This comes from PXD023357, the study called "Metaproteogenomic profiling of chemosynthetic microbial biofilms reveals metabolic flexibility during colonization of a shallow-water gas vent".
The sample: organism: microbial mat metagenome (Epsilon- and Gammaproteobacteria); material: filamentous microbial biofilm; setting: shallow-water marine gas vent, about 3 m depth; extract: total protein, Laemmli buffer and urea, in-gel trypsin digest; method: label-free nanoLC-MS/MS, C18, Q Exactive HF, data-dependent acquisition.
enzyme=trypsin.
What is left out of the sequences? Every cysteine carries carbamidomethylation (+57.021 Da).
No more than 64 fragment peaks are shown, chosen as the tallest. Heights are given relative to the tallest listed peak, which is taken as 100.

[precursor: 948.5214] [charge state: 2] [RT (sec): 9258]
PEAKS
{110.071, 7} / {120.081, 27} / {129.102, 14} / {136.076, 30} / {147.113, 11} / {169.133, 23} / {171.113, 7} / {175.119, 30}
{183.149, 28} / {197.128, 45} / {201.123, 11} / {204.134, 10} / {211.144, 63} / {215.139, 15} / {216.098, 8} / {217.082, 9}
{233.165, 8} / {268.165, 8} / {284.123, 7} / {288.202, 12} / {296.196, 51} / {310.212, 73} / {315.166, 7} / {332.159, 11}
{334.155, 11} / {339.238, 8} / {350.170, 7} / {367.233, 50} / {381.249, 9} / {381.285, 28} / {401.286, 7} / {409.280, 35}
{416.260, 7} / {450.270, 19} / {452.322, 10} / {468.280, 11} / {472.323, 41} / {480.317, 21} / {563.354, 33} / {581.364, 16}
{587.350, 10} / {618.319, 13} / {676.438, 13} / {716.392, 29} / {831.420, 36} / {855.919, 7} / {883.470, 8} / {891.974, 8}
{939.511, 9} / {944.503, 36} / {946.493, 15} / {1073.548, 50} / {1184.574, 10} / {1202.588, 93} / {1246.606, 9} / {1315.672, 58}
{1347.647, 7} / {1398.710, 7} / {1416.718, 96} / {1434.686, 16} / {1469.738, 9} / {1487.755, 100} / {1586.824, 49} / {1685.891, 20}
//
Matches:
1. LPVVATLEELDEDALVR[+14.0157] (prob. 30%)
2. LPVVATLEELDED[+14.0157]ALVR (prob. 15%)
Measured neutral mass: 1895.028 Da
Peak assignments, assuming the first: int. PV-CO (169.133); int. VA (171.113); a2 (183.149); int. PV (197.128); b2 (211.144); int. TL (215.139); y2 (288.202); int. PVV (296.196); b3 (310.212); int. PVVA (367.233); a4 (381.285); y3 (401.286); b4 (409.280); a5 (452.322); int. PVVAT (468.280); y4 (472.323); b5 (480.317); b6-H2O (563.354); b6 (581.364); y5 (587.350); b7-H2O (676.438); y6 (716.392); y7 (831.420); y16-NH3++ (883.470); y16++ (891.974); parent-H2O++ (939.511); y8 (944.503); y9 (1073.548); y10-H2O (1184.574); y10 (1202.588); y11 (1315.672); y12-H2O (1398.710); y12 (1416.718); y13-H2O (1469.738); y13 (1487.755); y14 (1586.824); y15 (1685.891)